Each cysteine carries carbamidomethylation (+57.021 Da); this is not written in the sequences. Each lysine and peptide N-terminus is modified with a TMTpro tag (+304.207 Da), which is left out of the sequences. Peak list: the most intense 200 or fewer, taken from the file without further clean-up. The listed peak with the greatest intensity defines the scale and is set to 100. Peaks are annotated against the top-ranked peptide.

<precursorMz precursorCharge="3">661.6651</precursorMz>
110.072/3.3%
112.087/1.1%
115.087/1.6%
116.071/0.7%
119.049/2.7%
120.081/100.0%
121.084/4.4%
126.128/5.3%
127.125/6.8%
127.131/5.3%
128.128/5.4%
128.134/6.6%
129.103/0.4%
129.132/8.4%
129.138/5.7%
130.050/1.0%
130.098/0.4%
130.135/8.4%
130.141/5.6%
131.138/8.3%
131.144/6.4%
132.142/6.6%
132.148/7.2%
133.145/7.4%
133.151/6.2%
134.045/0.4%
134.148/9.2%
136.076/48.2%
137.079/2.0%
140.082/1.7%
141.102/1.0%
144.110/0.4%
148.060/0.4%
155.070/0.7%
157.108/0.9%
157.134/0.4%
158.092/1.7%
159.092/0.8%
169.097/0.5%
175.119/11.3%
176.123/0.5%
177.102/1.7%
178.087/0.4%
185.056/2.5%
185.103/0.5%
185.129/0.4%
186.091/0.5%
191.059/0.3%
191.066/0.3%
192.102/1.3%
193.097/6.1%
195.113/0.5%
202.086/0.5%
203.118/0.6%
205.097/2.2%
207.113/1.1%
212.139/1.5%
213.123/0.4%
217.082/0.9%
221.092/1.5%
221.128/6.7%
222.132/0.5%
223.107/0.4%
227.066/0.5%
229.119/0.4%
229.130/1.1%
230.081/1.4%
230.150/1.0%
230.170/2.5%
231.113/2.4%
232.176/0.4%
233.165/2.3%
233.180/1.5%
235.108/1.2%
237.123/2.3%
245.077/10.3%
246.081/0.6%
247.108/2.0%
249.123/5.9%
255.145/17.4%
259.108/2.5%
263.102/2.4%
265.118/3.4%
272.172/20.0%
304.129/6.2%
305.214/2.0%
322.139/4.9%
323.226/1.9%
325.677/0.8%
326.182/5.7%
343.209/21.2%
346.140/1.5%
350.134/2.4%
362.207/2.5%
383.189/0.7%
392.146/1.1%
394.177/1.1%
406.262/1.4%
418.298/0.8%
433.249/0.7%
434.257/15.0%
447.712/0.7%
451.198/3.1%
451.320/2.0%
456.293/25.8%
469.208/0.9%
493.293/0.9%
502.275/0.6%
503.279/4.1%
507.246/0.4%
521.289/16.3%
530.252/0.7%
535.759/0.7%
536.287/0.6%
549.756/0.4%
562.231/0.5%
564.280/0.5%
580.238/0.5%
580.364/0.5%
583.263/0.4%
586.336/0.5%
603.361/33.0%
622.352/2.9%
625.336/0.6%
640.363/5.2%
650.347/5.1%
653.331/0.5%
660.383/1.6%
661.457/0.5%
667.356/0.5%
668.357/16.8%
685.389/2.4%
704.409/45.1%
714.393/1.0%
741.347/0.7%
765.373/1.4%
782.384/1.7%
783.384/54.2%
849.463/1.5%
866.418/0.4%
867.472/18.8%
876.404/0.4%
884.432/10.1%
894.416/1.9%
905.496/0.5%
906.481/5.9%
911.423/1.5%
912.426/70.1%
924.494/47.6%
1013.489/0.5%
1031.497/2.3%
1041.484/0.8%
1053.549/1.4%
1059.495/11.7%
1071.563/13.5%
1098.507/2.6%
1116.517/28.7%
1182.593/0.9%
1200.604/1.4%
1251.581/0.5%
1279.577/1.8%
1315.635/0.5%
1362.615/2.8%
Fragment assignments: 175.119 y_1 +R, 272.172 y_2 +P, 343.209 y_3 +A, 456.293 y_4 +L, 603.361 y_5 +F, 704.409 y_6 +T, 867.472 y_7 +Y, 924.494 y_8 +G, 1071.563 y_9 +F, 536.287 y_9^2, 1200.604 y_10 +E, 1315.635 y_11 +D, 434.257 b_1 +E, 521.289 b_2 +S, 668.357 b_3 +F, 783.384 b_4 +D, 912.426 b_5 +E, 1059.495 b_6 +F, 1116.517 b_7 +G, 1279.577 b_8 +Y, 157.108 y_1-H2O, 158.092 y_1-NH3, 255.145 y_2-NH3, 326.182 y_3-NH3, 586.336 y_5-NH3, 849.463 y_7-H2O, 906.481 y_8-H2O, 1053.549 y_9-H2O, 1182.593 y_10-H2O, 503.279 b_2-H2O, 650.347 b_3-H2O, 765.373 b_4-H2O, 894.416 b_5-H2O, 1041.484 b_6-H2O, 1098.507 b_7-H2O, 1362.615 b_9-H2O, 406.262 a_1, 493.293 a_2, 640.363 a_3, 884.432 a_5, 1031.497 a_6, 1251.581 a_8, 141.102 int AP-CO, 157.134 int LA-CO, 169.097 int AP, 177.102 int FG-CO, 185.129 int LA, 193.097 int GY-CO, 205.097 int FG, 207.113 int SF-CO, 217.082 int DE-CO, 221.092 int GY, 221.128 int TF-CO, 227.066 int DE-H2O, 231.113 int TF-H2O, 235.108 int SF, 237.123 int YT-CO, 245.077 int DE, 247.108 int YT-H2O, 249.123 int TF, 263.102 int FD, 265.118 int YT, 304.129 int GYT-H2O, 322.139 int GYT, 350.134 int SFD, 362.207 int TFL, 392.146 int FDE, 469.208 int FGYT, 112.087 immonium R-NH3, 120.081 immonium F, 136.076 immonium Y, 305.214 tag ion, 126.128 reporter ion, 127.125 reporter ion, 127.131 reporter ion, 128.128 reporter ion, 128.134 reporter ion, 129.132 reporter ion, 129.138 reporter ion, 130.135 reporter ion, 130.141 reporter ion, 131.138 reporter ion, 131.144 reporter ion, 132.142 reporter ion, 132.148 reporter ion, 133.145 reporter ion, 133.151 reporter ion, 134.148 reporter ion, 121.084 immonium F+i, 137.079 immonium Y+i, 176.123 y_1+i, 222.132 int TF-CO+i, 246.081 int DE+i
Proposed sequence: ESFDEFGYTFLAPR, 99%
Theoretical neutral mass: 1981.9746 Da
Precursor mass error: -0.6 ppm
Intensity explained: 92%
Cleavages seen: 13 of 13
Species: Python bivittatus
Precursor neutral mass: 1981.973 Da

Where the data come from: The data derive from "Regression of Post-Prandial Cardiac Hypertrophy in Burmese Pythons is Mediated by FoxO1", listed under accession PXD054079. Organism of origin: Python bivittatus. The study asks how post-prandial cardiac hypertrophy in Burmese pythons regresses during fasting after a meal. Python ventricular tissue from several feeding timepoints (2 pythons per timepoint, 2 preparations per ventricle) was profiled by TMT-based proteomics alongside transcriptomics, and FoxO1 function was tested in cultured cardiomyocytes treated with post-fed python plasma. Experimental condition: material: heart ventricle tissue; mixed: pooled feeding timepoints (TMT multiplex). Proteins were proteolysed with trypsin. Instrument = Q Exactive HF-X. Multiply charged fragments may be listed at their singly charged m/z, since the data were charge-deconvoluted.